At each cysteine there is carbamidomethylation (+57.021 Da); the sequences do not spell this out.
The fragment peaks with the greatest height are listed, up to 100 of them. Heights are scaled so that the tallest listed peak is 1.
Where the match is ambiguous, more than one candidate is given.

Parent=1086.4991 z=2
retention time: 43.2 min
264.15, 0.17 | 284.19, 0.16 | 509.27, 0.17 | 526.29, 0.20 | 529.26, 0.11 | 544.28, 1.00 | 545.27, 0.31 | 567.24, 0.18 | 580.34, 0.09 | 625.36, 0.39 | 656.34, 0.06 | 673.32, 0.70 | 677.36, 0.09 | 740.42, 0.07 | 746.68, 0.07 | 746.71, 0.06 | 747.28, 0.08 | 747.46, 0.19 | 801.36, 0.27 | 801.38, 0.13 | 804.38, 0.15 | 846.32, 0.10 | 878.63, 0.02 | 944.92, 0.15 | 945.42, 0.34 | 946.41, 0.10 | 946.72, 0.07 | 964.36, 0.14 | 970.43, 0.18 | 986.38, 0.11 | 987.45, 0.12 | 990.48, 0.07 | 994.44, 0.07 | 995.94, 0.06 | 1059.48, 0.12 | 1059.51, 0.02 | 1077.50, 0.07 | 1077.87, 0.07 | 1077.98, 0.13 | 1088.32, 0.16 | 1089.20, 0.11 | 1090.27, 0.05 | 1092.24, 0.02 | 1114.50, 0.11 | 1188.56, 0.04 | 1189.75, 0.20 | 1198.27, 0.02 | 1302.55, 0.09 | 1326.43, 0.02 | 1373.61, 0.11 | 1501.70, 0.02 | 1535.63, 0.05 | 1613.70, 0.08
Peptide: ALVQNVNMDEAWQEPGQSR
How sure: very strong
Mods: none; Formula: C91H142N28O32S; Calculated mass: 2171.0066 Da; Bonds covered: 10 of 18; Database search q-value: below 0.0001; Neutral mass: 2170.984 Da; Order taken from the database: A1-L2, Q4-N5, N7-M8, D9-E10, P15-R19
Peaks accounted for:
284.19,b3
526.29,b5
544.28,y5
625.36,b6
673.32,y6
801.38,y7
970.43,y8-NH3
987.45,y8
994.44,y17++
1077.50,precursor-H2O++
1077.98,precursor-NH3++
1114.50,b10
1302.55,y11

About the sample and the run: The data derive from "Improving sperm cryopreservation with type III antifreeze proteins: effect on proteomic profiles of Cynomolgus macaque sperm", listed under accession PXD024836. Experimental condition: organism: Macaca fascicularis; material: sperm. Proteins were subjected to digestion with trypsin. The mass spectrometer was timsTOF Pro.